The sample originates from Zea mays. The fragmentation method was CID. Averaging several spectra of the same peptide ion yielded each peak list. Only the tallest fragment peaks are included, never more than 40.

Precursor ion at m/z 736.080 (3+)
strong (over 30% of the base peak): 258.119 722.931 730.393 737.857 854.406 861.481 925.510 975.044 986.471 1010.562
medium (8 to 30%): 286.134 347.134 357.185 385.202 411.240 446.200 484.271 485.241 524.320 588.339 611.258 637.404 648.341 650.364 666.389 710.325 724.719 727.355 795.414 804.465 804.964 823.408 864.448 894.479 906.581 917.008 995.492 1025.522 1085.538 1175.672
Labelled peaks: 411.240 -> y3 +HVR; 524.320 -> y4 +L; 637.404 -> y5 +L; 906.581 -> y8 +AVV; 1175.672 -> y11 +PGD; 588.339 -> y11²⁺; 666.389 -> y12²⁺ +R; 722.931 -> y13²⁺ +L; 804.465 -> y14²⁺ +Y; 861.481 -> y15²⁺ +N; 925.510 -> y16²⁺ +Q; 975.044 -> y17²⁺ +V; 650.364 -> y17³⁺; 1010.562 -> y18²⁺ +A; 258.119 -> b2 +WA; 357.185 -> b3 +V; 485.241 -> b4 +Q; 727.355 -> b13-NH3²⁺; 730.393 -> p-NH3³⁺; 286.134 -> int DAV; 385.202 -> int DAVV; 804.964 -> y14²⁺ M+1
Matches:
1. WAVQNYLRPGDAVVLLHVR (prob. 99%)
Modifications: none; Molecular formula: C102H160N30O25; Share of listed intensity explained: 65%; Bonds covered: 12 of 18; Stretches of unproven order: P9-D11, A12-V14, H17-R19